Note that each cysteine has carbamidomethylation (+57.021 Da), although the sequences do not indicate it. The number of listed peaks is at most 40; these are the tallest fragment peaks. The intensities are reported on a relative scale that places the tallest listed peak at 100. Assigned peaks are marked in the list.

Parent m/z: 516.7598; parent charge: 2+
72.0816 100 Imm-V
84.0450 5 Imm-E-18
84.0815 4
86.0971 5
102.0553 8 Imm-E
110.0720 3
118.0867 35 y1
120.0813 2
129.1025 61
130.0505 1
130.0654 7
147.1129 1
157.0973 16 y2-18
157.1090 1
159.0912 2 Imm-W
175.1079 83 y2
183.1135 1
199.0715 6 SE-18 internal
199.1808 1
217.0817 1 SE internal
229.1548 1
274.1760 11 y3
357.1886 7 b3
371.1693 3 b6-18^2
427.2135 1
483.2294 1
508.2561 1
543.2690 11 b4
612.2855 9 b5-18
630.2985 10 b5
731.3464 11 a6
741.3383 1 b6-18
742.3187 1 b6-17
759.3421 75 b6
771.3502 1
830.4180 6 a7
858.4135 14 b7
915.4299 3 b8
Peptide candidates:
1. RAEWSEVGV: secure, 99%
PTMs: none | Cleavages seen: 6 of 8 | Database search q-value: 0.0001 | Species: Helicobacter pylori | Precursor neutral mass: 1031.505 Da | Order not fixed by the main ion series: R1-E3

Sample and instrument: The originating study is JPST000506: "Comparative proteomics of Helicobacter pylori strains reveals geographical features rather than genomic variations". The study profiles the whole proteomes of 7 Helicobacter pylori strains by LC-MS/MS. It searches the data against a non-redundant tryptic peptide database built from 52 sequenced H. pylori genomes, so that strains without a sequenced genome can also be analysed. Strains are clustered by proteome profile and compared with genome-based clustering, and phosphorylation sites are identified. Sample conditions: organism: Helicobacter pylori. The peptides come from proteins digested with trypsin.